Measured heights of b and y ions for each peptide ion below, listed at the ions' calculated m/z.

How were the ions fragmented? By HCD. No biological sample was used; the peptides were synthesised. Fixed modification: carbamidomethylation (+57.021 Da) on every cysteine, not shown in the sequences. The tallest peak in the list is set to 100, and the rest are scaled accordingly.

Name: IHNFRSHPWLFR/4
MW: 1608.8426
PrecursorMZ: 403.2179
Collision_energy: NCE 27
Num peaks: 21
175.119 14 y1
251.150 15 b2
298.156 1 b7^3+
311.179 1 y4^2+
322.187 11 y2
359.705 89 y5^2+
365.193 38 b3
378.201 3 b6^2+
392.533 3 b9^3+
428.235 1 y6^2+
435.271 52 y3
446.730 17 b7^2+
453.907 8 y10^3+
499.593 100 y11^3+
549.801 1 y8^2+
588.297 3 b9^2+
621.351 51 y4
623.336 11 y9^2+
680.357 19 y10^2+
718.404 11 y5
755.395 3 b6

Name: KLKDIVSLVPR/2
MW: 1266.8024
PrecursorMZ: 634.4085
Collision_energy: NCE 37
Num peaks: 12
175.119 61 y1
242.186 12 b2
272.172 27 y2
371.240 13 y3
484.324 6 y4
513.819 16 y9^2+
571.356 47 y5
670.425 64 y6
783.509 60 y7
898.536 100 y8
1026.631 61 y9
1139.715 48 y10

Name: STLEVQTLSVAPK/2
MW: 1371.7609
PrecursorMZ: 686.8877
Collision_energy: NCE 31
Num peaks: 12
147.113 70 y1
189.087 32 b2
244.166 91 y2
302.171 18 b3
315.203 43 y3
431.214 57 b4
501.303 34 y5
715.435 45 y7
843.493 100 y8
942.562 82 y9
1071.604 60 y10
1184.688 15 y11

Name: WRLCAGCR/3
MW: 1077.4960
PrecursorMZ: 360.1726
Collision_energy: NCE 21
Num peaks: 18
168.078 1 y2^2+
175.119 3 y1
196.589 2 y3^2+
228.640 1 b3^2+
232.108 2 y4^2+
308.655 4 b4^2+
312.123 2 y5^2+
335.150 6 y2
343.188 8 b2
368.665 2 y6^2+
392.171 31 y3
446.716 100 y7^2+
456.272 3 b3
463.208 27 y4
616.302 5 b4
623.239 5 y5
687.340 1 b5
736.323 3 y6

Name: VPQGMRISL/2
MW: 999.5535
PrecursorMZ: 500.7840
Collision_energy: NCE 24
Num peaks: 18
132.102 5 y1
197.128 5 b2
219.134 4 y2
325.187 2 b3
335.179 1 b6^2+
391.721 1 b7^2+
402.723 4 y7^2+
435.237 5 b8^2+
451.250 100 y8^2+
488.319 1 y4
513.249 1 b5
619.360 1 y5
669.350 1 b6
676.381 12 y6
782.434 1 b7
804.440 15 y7
869.466 1 b8
901.492 6 y8

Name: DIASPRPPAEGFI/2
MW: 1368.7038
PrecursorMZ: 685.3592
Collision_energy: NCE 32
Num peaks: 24
132.102 26 y1
229.118 100 b2
279.170 28 y2
300.155 55 b3
336.192 4 y3
387.187 17 b4
465.234 1 y4
484.240 2 b5
492.269 5 y9^2+
517.767 1 b10^2+
546.278 3 b11^2+
619.812 3 b12^2+
633.324 2 y6
640.341 23 b6
730.377 25 y7
737.394 1 b7
886.478 3 y8
905.484 12 b9
983.531 85 y9
1034.526 24 b10
1070.563 43 y10
1091.548 83 b11
1141.600 62 y11
1238.616 15 b12

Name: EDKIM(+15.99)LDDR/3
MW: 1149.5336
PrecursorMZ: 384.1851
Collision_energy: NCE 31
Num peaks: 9
175.119 48 y1
259.632 1 y4^2+
290.146 100 y2
405.173 78 y3
453.739 4 y7^2+
511.253 4 y8^2+
518.257 40 y4
665.292 7 y5
778.376 5 y6

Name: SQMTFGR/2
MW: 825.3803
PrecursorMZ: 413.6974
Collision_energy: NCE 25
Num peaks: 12
175.119 2 y1
216.098 48 b2
232.140 4 y2
240.632 1 y4^2+
306.152 1 y5^2+
347.138 3 b3
370.181 1 y6^2+
379.209 9 y3
448.186 1 b4
480.257 34 y4
611.297 100 y5
739.356 1 y6

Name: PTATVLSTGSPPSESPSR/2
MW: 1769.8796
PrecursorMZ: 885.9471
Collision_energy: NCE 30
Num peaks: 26
175.119 3 y1
199.108 12 b2
262.151 1 y2
270.145 21 b3
359.204 11 y3
371.193 41 b4
446.236 18 y4
470.261 30 b5
575.278 3 y5
583.345 21 b6
662.310 2 y6
670.377 5 b7
759.363 9 y7
771.425 1 b8
828.446 2 b9
856.416 87 y8
915.478 6 b10
943.448 24 y9
1000.469 55 y10
1101.517 46 y11
1188.549 100 y12
1301.633 85 y13
1400.702 19 y14
1501.749 12 y15
1572.786 7 y16
1673.834 2 y17

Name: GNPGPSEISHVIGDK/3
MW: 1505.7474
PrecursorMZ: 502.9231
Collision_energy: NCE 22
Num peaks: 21
147.113 1 y1
172.072 17 b2
262.140 1 y2
269.124 1 b3
319.161 1 y3
326.146 2 b4
334.690 1 y6^2+
378.206 1 y7^2+
432.245 1 y4
434.748 2 y8^2+
499.269 1 y9^2+
531.314 1 y5
542.785 1 y10^2+
591.312 26 y11^2+
619.822 16 y12^2+
668.349 100 y13^2+
755.405 1 y7
868.489 1 y8
997.531 1 y9
1084.563 1 y10
1181.616 1 y11